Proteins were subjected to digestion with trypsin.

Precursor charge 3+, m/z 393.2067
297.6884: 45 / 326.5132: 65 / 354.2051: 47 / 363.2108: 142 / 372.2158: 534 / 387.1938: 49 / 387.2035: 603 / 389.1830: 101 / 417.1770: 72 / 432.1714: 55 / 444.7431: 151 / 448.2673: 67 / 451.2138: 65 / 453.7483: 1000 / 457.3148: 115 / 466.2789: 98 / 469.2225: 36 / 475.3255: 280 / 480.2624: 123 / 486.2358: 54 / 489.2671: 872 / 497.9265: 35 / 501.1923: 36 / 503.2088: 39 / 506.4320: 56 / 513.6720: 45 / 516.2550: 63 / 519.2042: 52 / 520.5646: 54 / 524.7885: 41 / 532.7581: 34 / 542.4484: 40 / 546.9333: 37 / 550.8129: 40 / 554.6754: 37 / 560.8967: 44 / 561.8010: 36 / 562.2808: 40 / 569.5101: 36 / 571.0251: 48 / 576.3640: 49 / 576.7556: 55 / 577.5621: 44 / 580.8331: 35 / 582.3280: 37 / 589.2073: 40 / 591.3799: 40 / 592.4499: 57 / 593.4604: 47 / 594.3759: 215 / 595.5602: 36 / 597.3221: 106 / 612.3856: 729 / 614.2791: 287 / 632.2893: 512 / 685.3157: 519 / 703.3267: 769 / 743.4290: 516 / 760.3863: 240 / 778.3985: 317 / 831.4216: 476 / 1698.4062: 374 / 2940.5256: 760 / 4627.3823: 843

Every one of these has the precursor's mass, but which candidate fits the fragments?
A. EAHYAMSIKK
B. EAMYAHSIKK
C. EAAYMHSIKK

EAAYMHSIKK, option C.

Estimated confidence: confident, 99%
Identified fragments: 297.6884 y5-H2O++, 326.5132 y8+++, 363.2108 y6-H2O++, 372.2158 y6++, 387.2035 precursor-H2O+++, 417.1770 b4-H2O+, 432.1714 int(YMH), 444.7431 y7-H2O++, 453.7483 y7++, 457.3148 y4-H2O+, 466.2789 int(HSIK), 469.2225 int(MHSI), 475.3255 y4+, 480.2624 y8-H2O++, 489.2671 y8++, 503.2088 int(AYMH), 516.2550 b9++, 519.2042 int(YMHS), 524.7885 y9++, 594.3759 y5-H2O+, 612.3856 y5+, 743.4290 y6+